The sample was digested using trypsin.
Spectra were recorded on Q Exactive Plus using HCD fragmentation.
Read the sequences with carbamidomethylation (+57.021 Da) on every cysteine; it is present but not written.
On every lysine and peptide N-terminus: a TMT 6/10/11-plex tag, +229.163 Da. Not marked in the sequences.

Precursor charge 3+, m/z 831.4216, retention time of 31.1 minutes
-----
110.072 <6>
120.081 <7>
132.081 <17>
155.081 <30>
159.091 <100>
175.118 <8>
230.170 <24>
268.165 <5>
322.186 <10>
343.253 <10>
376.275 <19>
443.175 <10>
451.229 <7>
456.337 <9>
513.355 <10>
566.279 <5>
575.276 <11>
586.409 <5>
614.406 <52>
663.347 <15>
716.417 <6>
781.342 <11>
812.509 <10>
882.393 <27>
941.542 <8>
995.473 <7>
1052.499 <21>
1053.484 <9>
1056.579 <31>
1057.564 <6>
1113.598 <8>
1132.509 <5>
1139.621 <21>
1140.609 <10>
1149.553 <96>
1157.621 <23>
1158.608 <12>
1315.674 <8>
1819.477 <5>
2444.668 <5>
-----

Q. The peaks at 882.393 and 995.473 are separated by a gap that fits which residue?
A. They sit 113.080 apart, and that matches leucine or isoleucine (L/I) (residue mass 113.084).

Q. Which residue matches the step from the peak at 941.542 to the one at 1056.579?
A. The interval measures 115.037 and matches aspartate (D), residue mass 115.027.

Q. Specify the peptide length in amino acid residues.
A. A total of 20 residues.

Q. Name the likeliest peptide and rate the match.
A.
  LLGTPTEDTWPGITSNEEFR, probability 99%

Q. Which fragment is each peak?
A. 175.118 [y1] | 322.186 [y2] | 451.229 [y3] | 781.342 [y6] | 882.393 [y7] | 995.473 [y8] | 1052.499 [y9] | 1149.553 [y10] | 575.276 [y10^2] | 343.253 [b1] | 456.337 [b2] | 513.355 [b3] | 614.406 [b4] | 812.509 [b6] | 941.542 [b7] | 1056.579 [b8] | 1157.621 [b9] | 1132.509 [y10-NH3] | 566.279 [y10-H2O^2] | 1139.621 [b9-H2O] | 586.409 [a4] | 155.081 [int PG] | 268.165 [int PGI] | 443.175 [int PTED] | 120.081 [immonium F] | 159.091 [immonium W] | 230.170 [intact tag]